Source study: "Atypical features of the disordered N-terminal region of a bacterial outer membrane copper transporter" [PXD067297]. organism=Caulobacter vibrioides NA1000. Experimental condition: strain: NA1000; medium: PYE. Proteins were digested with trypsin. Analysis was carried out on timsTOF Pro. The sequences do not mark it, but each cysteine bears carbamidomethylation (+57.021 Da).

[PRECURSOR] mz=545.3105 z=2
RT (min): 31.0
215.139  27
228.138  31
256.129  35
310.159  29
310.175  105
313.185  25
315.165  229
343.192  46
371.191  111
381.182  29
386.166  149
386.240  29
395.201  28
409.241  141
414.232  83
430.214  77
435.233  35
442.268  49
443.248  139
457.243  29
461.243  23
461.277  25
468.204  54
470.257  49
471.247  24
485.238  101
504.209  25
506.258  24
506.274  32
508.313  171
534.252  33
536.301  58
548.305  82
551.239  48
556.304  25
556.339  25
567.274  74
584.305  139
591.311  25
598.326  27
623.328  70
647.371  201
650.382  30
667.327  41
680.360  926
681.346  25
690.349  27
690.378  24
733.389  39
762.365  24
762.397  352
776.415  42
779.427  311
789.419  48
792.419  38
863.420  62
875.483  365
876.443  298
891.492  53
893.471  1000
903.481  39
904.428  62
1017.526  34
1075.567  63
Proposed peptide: TLLDVSQVSK
Assignment confidence: 99%
Molecular formula: C47H84N12O17
Error: -1.2 ppm
Share of listed intensity explained: 19%
Cleavages seen: 5 of 9
From protein: Inositol transport ATP-binding protein IatA (iatA, A0A0H3C4W6)
Annotated peaks:
b2	215.139
b4	443.248
y4	461.277
precursor-H2O^2	536.301
y5	548.305
y6	647.371
y7	762.397
y8	875.483
Further peaks fit a co-eluting peptide: NLELDAPYR [z=2] - y3 435.233, b4 470.257, y4 506.274, y7 863.420